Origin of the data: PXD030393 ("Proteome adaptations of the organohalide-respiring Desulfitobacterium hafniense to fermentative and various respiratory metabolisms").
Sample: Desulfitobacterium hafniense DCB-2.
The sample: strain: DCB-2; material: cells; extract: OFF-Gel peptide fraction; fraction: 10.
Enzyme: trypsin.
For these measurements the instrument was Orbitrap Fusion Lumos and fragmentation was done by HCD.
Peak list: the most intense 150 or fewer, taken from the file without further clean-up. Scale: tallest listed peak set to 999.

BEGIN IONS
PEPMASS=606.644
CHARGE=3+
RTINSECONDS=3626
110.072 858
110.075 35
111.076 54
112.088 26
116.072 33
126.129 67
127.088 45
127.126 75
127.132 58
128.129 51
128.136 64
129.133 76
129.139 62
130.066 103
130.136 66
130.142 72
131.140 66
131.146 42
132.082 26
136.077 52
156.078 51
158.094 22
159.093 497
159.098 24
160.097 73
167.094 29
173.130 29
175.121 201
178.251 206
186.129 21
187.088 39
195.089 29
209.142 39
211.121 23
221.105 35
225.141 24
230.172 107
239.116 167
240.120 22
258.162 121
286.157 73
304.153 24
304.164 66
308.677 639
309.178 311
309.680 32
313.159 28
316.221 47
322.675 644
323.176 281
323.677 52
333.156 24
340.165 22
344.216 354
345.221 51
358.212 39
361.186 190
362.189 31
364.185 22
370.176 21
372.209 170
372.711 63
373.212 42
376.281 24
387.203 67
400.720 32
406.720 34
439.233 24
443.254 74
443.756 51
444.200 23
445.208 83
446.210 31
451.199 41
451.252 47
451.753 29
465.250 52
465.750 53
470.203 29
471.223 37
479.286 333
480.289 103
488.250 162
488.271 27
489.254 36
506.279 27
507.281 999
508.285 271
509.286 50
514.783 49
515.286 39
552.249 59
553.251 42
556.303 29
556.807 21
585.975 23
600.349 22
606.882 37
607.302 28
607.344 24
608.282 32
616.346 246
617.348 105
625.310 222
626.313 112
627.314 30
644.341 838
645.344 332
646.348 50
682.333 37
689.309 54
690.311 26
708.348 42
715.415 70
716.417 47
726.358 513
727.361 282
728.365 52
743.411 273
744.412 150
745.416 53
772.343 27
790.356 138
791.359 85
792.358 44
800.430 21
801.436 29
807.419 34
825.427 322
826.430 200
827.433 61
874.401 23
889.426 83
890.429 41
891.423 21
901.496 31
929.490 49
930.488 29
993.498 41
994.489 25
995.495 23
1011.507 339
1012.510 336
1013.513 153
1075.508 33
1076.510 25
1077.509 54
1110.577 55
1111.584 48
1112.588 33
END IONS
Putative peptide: (tmt)-NYHVWVTHTM(ox)ER, probability 0.99
Modified residues: a TMT 6/10/11-plex tag on the N-terminus and oxidation on M10
Molecular formula: C78[13C]4H121N22[15N]O22S
Backbone bonds with an ion: 11 of 11
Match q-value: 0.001
Protein match: 4-diphosphocytidyl-2-C-methyl-D-erythritol kinase (ispE, B8FY51)
Location: 274-285
Precursor neutral mass: 1816.910 Da
Peaks accounted for:
507.281 b2
110.072 immonium H
644.341 b3
322.675 b3^2
726.358 y6-CH4SO
159.093 immonium W
344.216 b1
1011.507 y8-CH4SO
1012.510 y8-CH4SO M+1
479.286 a2
645.344 b3 M+1
825.427 y7-CH4SO
727.361 y6-CH4SO M+1
323.176 b3^2 M+1
743.411 b4
508.285 b2 M+1
616.346 a3
625.310 y5-CH4SO
175.121 y1
826.430 y7-CH4SO M+1
372.209 b4^2
239.116 int. TH
488.250 y4-CH4SO
1013.513 y8-CH4SO M+2
744.412 b4 M+1
790.356 y6
626.313 y5-CH4SO M+1
230.172 tag ion
617.348 a3 M+1
480.289 a2 M+1
791.359 y6 M+1
889.426 y7
129.133 reporter
127.126 reporter
160.097 immonium W M+1
286.157 y2-H2O
130.142 reporter
715.415 a4
387.203 y3-CH4SO
126.129 reporter
130.136 reporter
131.140 reporter
304.164 y2
128.136 reporter
372.711 b4^2 M+1
129.139 reporter
827.433 y7-CH4SO M+2
552.249 y4
127.132 reporter
1110.577 y9-CH4SO
111.076 immonium H M+1
689.309 y5
465.750 b5^2 M+1
745.416 b4 M+2
323.677 b3^2 M+2
728.365 y6-CH4SO M+2
465.250 b5^2
136.077 immonium Y
128.129 reporter
345.221 b1 M+1
509.286 b2 M+2
646.348 b3 M+2
929.490 b5
514.783 b6^2
1111.584 y9-CH4SO M+1
716.417 a4 M+1
316.221 a1
792.358 y6 M+2
373.212 b4^2 M+2
553.251 y4 M+1
131.146 reporter
451.199 y3
890.429 y7 M+1
515.286 b6^2 M+1
489.254 y4-CH4SO M+1
221.105 int. TH-H2O
1075.508 y8
1112.588 y9-CH4SO M+2
901.496 a5
627.314 y5-CH4SO M+2
556.303 b7-H2O^2
930.488 b5 M+1
772.343 y6-H2O
112.088 immonium R-NH3
690.311 y5 M+1
1076.510 y8 M+1
439.233 int. VTHT
211.121 int. TH-CO
240.120 int. TH M+1
158.094 y1-NH3
340.165 int. THT
556.807 b7-H2O^2 M+1